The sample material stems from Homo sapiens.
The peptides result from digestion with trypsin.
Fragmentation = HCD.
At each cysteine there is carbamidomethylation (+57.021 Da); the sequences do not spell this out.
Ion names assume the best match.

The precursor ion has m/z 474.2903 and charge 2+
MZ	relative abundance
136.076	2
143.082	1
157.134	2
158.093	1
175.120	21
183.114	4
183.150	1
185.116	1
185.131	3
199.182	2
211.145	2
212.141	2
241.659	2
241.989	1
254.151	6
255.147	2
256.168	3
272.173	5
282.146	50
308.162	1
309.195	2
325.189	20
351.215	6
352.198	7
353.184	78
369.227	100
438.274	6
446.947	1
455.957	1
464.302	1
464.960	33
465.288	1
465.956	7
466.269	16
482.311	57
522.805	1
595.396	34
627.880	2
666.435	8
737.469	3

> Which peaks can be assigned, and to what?
175.120 y1 +R
272.173 y2 +P
369.227 y3 +P
482.311 y4 +L
241.659 y4++
595.396 y5 +L
666.435 y6 +A
737.469 y7 +A
282.146 b3 +[Gln->pyro-Glu]-QVA
353.184 b4 +A
466.269 b5 +L
158.093 y1-NH3
255.147 y2-NH3
351.215 y3-H2O
352.198 y3-NH3
464.302 y4-H2O
183.114 a2
254.151 a3
325.189 a4
438.274 a5
465.288 precursor-H2O++
143.082 AA internal
157.134 AL-CO internal
183.150 LP-CO internal
185.131 AL internal
211.145 LP internal
256.168 AAL internal

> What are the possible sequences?
1. [Gln->pyro-Glu]-QVAALLPPR (almost certain)

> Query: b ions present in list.
b3, b4 and b5.

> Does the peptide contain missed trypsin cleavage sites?
Missed cleavages: none.

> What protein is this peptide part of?
E3 ubiquitin-protein ligase CBL-C (CBLC, Q9ULV8), residues 93 to 101.